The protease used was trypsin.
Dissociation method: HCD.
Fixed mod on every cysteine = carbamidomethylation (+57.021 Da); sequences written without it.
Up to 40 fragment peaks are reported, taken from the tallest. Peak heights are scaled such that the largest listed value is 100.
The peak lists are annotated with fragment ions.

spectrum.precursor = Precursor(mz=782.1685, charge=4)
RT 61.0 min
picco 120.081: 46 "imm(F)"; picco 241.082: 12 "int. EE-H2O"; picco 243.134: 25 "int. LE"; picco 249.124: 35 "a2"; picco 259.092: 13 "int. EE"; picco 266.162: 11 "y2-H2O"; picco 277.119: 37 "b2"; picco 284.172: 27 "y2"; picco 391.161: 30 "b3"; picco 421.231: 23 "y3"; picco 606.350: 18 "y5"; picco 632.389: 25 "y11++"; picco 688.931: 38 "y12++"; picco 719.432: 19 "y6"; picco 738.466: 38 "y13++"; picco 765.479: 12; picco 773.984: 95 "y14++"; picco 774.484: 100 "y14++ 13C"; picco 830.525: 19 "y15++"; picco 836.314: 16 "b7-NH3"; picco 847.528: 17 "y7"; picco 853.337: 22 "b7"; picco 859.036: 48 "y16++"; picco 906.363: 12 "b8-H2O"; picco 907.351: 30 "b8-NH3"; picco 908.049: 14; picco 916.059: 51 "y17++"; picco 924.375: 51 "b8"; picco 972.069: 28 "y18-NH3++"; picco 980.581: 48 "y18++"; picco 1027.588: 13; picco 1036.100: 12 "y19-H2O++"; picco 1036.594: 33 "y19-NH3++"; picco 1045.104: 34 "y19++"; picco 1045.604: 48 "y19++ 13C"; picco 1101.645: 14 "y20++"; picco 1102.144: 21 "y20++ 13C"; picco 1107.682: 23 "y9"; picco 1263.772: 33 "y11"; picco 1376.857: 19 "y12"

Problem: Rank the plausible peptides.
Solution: FENFEDAALEENGLAVIGVFLKLGKHHK
Certainty: firm
Not ruled out: none in contention

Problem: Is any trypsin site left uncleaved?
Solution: The chain stayed uncut after K22 and K25, which makes 2.